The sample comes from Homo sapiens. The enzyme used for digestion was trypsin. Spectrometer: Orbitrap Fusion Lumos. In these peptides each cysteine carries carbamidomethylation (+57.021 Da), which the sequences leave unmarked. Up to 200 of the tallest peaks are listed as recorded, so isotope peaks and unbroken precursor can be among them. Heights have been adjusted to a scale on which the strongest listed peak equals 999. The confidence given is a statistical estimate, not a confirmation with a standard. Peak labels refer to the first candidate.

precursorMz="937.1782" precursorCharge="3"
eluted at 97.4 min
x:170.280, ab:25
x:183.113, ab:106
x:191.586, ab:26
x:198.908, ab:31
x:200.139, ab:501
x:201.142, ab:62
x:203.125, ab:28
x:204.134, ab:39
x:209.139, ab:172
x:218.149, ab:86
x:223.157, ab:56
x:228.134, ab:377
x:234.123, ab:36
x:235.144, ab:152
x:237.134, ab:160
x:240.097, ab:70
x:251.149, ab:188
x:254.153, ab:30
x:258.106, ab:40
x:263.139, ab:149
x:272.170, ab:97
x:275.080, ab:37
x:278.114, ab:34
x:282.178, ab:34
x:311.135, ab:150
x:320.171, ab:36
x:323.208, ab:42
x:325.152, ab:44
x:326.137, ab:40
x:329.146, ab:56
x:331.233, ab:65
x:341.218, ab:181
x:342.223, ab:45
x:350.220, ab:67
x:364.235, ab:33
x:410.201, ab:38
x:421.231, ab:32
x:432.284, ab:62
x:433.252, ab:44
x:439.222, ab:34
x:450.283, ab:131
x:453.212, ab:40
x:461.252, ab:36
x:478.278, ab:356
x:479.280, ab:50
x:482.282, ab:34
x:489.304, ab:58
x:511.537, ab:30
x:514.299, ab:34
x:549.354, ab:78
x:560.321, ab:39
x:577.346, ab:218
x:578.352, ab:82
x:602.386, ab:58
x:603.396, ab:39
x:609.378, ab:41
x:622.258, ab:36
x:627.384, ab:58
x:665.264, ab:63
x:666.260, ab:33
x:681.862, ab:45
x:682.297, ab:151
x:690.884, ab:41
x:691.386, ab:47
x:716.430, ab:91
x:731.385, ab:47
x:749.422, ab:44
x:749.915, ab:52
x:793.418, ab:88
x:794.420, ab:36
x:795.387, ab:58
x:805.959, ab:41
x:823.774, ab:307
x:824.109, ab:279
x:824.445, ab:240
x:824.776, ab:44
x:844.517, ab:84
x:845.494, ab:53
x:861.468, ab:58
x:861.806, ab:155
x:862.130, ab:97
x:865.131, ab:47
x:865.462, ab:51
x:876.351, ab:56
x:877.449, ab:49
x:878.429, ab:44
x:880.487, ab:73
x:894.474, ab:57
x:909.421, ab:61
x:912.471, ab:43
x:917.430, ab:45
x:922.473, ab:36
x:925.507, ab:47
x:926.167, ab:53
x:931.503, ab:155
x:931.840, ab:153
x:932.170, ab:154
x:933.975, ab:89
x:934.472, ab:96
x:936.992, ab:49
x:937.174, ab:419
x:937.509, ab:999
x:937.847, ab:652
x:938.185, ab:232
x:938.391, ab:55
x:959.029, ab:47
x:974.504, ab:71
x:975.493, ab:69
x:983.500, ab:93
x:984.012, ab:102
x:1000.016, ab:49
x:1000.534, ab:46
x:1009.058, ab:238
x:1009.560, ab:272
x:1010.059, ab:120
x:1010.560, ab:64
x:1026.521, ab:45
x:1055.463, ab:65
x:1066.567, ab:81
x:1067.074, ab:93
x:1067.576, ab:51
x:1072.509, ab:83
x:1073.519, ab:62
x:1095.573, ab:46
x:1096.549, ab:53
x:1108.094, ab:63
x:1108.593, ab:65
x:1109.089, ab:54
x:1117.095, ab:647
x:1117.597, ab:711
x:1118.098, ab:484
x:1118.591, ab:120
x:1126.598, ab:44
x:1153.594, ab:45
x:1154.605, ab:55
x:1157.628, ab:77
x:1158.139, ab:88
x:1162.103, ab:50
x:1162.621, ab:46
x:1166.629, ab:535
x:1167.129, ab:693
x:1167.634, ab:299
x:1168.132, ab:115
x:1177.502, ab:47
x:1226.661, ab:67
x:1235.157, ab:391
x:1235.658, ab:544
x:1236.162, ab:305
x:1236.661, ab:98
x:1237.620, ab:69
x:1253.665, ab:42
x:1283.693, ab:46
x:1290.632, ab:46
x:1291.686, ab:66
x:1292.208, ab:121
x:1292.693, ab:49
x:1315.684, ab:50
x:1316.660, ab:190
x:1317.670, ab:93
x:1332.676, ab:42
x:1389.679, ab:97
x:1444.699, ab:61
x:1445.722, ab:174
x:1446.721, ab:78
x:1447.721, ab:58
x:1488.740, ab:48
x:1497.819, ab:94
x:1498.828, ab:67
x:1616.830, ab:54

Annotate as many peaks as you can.
mz,ion
218.149,y2 +AK
331.233,y3 +I
432.284,y4 +T
489.304,y5 +G
602.386,y6 +L
716.430,y7 +N
844.517,y8 +K
880.487,y16^2+
1009.058,y19^2+ +TGV
1066.567,y20^2+ +D
1117.095,y21^2+ +T
1166.629,y22^2+ +V
1235.157,y23^2+ +H
823.774,y23^3+
1291.686,y24^2+ +L
861.468,y24^3+
228.134,b2 +NL
341.218,b3 +L
478.278,b4 +H
577.346,b5 +V
793.418,b7 +TD
894.474,b8 +T
933.975,b17^2+
983.500,b18^2+ +V
1000.534,y19-17^2+
1108.094,y21-18^2+
1157.628,y22-18^2+
323.208,b3-18
461.252,b4-17
560.321,b5-17
877.449,b8-17
439.222,b8-17^2+
974.504,b18-18^2+
1095.573,b20-18^2+
200.139,a2
450.283,a4
549.354,a5
931.503,precursor-17^3+
937.174,precursor^3+
209.139,HV-28 internal
223.157,LH-28 internal
237.134,HV internal
251.149,LH internal
350.220,LHV internal
364.235,LLH internal
453.212,HVTD internal
201.142,a2 isotope
342.223,b3 isotope
479.280,b4 isotope
578.352,b5 isotope
794.420,b7 isotope
824.109,y23^3+ isotope
824.445,y23^3+ 2nd isotope
824.776,y23^3+ 3rd isotope
861.806,y24^3+ isotope
931.840,precursor-17^3+ isotope
932.170,precursor-17^3+ 2nd isotope
934.472,b17^2+ isotope
937.509,precursor^3+ isotope
937.847,precursor^3+ 2nd isotope
938.185,precursor^3+ 3rd isotope
1009.560,y19^2+ isotope
1010.059,y19^2+ 2nd isotope
1010.560,y19^2+ 3rd isotope
1067.074,y20^2+ isotope
1067.576,y20^2+ 2nd isotope
1108.593,y21-18^2+ isotope
1109.089,y21-18^2+ 2nd isotope
1117.597,y21^2+ isotope
1118.098,y21^2+ 2nd isotope
1118.591,y21^2+ 3rd isotope
1158.139,y22-18^2+ isotope
1167.129,y22^2+ isotope
1167.634,y22^2+ 2nd isotope
1168.132,y22^2+ 3rd isotope
1235.658,y23^2+ isotope
1236.162,y23^2+ 2nd isotope
1236.661,y23^2+ 3rd isotope

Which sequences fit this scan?
NLLHVTDTGVGMTREELVKNLGTIAK
Posterior probability: 99%